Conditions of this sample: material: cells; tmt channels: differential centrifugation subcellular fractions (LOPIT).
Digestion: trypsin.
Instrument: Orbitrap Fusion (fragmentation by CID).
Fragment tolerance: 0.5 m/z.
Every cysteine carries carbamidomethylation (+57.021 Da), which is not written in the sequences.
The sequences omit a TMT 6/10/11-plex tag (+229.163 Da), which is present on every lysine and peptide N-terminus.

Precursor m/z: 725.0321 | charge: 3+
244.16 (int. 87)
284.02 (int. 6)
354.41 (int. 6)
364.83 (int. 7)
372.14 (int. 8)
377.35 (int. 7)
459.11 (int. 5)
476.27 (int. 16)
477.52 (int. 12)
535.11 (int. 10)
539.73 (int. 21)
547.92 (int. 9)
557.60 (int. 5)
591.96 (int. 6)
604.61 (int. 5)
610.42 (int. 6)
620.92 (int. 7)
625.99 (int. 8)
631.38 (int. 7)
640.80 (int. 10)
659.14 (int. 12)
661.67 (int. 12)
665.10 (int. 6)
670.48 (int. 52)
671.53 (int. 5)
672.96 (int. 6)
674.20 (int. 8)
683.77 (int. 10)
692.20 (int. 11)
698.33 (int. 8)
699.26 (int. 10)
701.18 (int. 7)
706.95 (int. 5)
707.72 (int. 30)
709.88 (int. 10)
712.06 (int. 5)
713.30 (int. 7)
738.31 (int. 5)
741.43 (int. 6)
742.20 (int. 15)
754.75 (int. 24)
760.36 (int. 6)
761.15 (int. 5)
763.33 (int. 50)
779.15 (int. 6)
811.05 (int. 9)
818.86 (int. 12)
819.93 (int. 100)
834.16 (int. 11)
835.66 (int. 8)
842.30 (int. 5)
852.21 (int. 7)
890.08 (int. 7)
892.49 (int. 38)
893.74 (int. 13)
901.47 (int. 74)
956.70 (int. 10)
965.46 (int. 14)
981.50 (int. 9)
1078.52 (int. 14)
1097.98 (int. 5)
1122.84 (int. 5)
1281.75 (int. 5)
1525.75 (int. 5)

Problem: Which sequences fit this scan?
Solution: FVESSLWNFDALYQPQ, very strong

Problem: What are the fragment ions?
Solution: b12(2+) 819.93 | y2 244.16 | b13(2+) 901.47 | b9(2+) 670.48 | b11(2+) 763.33 | b6 892.49 | b2 476.27 | b14(2+) 965.46 | b7 1078.52 | b4 692.20 | y7 834.16 | y4 535.11 | b14-H2O(2+) 956.70 | y8 981.50 | b12-H2O(2+) 811.05 | b4-H2O 674.20 | y3 372.14 | b1 377.35 | y5-NH3 631.38 | b11 1525.75

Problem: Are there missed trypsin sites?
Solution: There are none.